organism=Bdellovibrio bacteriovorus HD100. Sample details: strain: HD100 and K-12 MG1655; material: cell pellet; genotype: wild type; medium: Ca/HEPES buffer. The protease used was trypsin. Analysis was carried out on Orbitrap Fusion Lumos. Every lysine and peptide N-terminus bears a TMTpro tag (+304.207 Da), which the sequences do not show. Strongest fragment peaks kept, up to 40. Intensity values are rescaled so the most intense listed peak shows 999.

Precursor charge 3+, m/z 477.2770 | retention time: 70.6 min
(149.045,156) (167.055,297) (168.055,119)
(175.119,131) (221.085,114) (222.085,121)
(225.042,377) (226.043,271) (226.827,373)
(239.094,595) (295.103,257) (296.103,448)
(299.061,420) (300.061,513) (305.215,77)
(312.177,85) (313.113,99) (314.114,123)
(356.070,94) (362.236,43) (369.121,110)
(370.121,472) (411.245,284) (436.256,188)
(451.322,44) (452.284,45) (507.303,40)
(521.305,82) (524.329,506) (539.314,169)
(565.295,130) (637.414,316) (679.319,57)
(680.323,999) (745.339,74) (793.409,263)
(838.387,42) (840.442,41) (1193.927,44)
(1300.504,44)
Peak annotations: 175.12 is y1 +R | 312.18 is y2 +H | 411.25 is y3 +V | 524.33 is y4 +L | 637.41 is y5 +L | 436.26 is b1 +M | 565.30 is b2 +E | 680.32 is b3 +D | 793.41 is b4 +I | 507.30 is y4-17 | 305.22 is intact tag
Best candidate: MEDILLVHR 99%
Monoisotopic mass: 1428.8084 Da
Precursor mass error: +0.6 ppm
Cleavages seen: 8 of 8
Source protein: HemA protein (hemA, Q6MHU1)
Residues: 1-9
Protein's organism: Bdellovibrio bacteriovorus
Stretches of unproven order: none